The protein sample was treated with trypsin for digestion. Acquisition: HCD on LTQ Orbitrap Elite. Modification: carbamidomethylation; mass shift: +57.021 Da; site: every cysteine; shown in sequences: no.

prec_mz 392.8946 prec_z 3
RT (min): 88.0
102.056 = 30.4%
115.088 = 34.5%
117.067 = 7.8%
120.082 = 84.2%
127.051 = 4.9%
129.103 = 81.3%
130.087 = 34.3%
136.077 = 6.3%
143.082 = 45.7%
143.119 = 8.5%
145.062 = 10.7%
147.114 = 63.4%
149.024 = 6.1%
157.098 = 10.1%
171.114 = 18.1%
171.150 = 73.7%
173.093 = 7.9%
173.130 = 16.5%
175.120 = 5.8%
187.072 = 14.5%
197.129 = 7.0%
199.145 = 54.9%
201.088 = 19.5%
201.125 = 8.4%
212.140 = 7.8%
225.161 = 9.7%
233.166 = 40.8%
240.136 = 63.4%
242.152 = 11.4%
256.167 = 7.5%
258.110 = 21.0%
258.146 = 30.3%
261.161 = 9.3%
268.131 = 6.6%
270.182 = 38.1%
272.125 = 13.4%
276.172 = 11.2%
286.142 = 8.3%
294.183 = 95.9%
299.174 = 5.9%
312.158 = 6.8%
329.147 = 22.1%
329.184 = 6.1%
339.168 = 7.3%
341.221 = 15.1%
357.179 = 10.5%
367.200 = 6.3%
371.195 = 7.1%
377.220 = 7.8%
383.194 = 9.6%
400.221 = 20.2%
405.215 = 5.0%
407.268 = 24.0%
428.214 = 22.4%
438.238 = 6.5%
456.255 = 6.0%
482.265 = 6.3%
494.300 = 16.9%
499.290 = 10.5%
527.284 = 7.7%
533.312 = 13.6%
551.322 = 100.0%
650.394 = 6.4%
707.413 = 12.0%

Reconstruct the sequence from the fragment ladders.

Taking the precursor at m/z 392.8946 with its charge of 3+, we get a neutral mass of 1175.662 Da.

The y ladder begins at 19.018 (water plus a proton) and is read from the C-terminus:
y1 147.114: +128.096 = K
y2 294.183: +147.069 = F
y3 407.268: +113.085 = L/I
y4 494.300: +87.032 = S
y5 551.322: +57.022 = G
y6 650.394: +99.072 = V
y7 707.413: +57.019 = G
Final y -> MH+: 469.26 = unidentified residues

b fragments, read from the N-terminus, starting with one proton (1.007):
b2 199.145: +198.138 = a mass that would fit V + V
b3 270.182: +71.037 = A
b4 341.221: +71.039 = A
b ion 527.284: +186.063 = a gap that may be W, or A + D, or E + G (this step gives no order)

Joining the ladders at b 341.221 and y 707.413: 129.04 = E

Partial sequence: {198.138}AAEGVGSLFK. Each L may be isoleucine.

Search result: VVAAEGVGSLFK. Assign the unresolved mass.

Gap 198.138 -> VV (198.137)
The whole peptide comes to 1175.655 Da, against 1175.662 measured.

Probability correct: 0.99
Marked peaks: y5 551.322; y2 294.183; immonium F 120.082; y1-H2O 129.103; a2 171.150; y1 147.114; int(GSL-H2O) 240.136; b2 199.145; int(AA) 143.082; int(LF-CO) 233.166; b3 270.182; int(AA-CO) 115.088; y1-NH3 130.087; immonium E 102.056; int(GSL) 258.146; y3 407.268; int(AAEG) 329.147; int(AEG) 258.110; int(AE) 201.088; int(VA) 171.114; y4 494.300; int(SL-CO) 173.130; b4 341.221; int(EG) 187.072; y5-H2O 533.312; int(AAE) 272.125; y7 707.413; int(VAA) 242.152; y2-H2O 276.172; int(GS) 145.062; a6 499.290; int(AEGV) 357.179; int(GV) 157.098; int(LF) 261.161; int(VA-CO) 143.119; int(SL) 201.125; int(EGV) 286.142; int(AE-CO) 173.093; int(GS-CO) 117.067; b6 527.284; int(VAAE) 371.195; int(EGV-H2O) 268.131; y6 650.394; int(GSLF) 405.215; int(GS-H2O) 127.051